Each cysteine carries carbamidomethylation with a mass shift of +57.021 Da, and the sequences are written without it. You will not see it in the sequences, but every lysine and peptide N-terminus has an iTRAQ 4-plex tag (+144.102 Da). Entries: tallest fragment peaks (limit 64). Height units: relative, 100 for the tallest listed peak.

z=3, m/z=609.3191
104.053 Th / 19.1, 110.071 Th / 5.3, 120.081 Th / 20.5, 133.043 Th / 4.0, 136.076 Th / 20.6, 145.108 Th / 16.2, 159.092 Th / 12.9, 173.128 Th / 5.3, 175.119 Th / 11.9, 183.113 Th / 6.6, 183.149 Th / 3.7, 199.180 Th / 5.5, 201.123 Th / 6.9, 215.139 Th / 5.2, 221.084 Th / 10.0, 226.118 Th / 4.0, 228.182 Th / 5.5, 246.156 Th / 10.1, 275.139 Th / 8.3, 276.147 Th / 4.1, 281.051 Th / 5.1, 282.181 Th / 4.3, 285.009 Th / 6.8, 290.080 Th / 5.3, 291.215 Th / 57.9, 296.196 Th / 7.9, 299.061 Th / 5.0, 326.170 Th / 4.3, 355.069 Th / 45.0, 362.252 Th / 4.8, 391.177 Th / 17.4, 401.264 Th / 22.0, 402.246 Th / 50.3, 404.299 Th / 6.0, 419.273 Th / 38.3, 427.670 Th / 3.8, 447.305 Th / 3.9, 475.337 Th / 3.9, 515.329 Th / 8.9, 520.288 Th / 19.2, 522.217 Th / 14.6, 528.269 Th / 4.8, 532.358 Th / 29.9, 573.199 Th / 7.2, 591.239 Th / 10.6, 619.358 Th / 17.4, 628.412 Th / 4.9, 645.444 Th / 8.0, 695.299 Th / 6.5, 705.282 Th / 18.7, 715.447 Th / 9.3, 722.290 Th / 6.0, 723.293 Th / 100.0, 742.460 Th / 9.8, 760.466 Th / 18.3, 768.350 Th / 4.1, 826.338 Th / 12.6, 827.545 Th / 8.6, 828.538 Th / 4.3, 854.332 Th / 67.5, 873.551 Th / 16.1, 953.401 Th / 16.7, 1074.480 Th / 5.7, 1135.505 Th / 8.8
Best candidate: MDMSNMVLS(fo)LIQK
How sure: 90%
Mods: formylation on S9
Monoisotopic mass: 1824.9391 Da
Backbone bonds with an ion: 11 of 12
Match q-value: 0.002
Residues whose order the peaks leave open: S4-N5
Ions assigned: 104.05: immonium M, 145.11: intact tag, 276.15: b1+, 291.22: y1+, 391.18: b2+, 401.26: y2-H2O+, 402.25: y2-NH3+, 419.27: y2+, 515.33: y3-NH3+, 522.22: b3+, 532.36: y3+, 591.24: b4-H2O+, 628.41: y4-NH3+, 645.44: y4+, 695.30: a5+, 705.28: b5-H2O+, 723.29: b5+, 742.46: y5-H2O+, 760.47: y5+, 826.34: a6+, 854.33: b6+, 873.55: y6+, 953.40: b7+

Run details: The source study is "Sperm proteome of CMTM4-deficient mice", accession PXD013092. Source species: Mus musculus. Recorded for this sample: material: sperm; itraq mix: Cmtm4 knockout and wild type. Cleaved with trypsin. Tandem mass spectra were obtained on Q Exactive.